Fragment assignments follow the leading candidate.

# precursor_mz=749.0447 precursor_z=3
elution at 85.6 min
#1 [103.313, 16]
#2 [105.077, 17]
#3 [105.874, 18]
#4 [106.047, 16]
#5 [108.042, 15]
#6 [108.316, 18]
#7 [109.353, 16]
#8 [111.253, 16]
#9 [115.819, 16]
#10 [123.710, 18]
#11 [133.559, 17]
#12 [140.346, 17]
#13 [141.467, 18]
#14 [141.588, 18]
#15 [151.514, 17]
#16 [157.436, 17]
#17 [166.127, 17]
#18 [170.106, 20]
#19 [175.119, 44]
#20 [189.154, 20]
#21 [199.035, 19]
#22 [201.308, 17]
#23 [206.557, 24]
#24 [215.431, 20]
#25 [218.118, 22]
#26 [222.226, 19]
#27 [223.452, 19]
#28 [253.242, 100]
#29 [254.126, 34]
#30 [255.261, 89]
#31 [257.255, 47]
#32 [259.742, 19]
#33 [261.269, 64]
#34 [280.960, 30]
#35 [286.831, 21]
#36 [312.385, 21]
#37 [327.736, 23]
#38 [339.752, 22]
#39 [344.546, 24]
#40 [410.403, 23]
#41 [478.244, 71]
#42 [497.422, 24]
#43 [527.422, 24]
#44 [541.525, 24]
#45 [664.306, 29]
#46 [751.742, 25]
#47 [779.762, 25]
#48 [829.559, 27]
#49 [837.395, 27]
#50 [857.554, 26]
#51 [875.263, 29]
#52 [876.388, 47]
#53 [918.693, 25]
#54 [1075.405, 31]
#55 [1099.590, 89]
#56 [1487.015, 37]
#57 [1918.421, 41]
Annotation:
mz,ion
175.119,y1
478.244,y4
664.306,y6
876.388,y8
1099.590,b8
Matches:
#1 (+229.16)-EADRLLGDNRPDADAMTR - 90%
Molecular formula: C88[13C]4H154N29[15N]O33S
Mass error: +0.1 ppm
Explained intensity: 17%
Bond coverage: 5 of 17
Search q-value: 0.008
Measured neutral mass: 2244.112 Da
Residues whose order the peaks leave open: E1-D8, N9-R10, P11-D12, A13-D14, A15-T17

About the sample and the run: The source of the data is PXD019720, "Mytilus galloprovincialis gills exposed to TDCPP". Organism of origin: Mytilus galloprovincialis. Sample conditions: run type: fraction series; material: gills; mixed conditions: control, solvent control (acetone) and TDCPP 10 µg/L at 7 and 28 days; extract: high pH reversed-phase peptide fraction; fraction: fraction 2. Proteolysis: trypsin. What were the spectra measured on? LTQ Orbitrap Elite.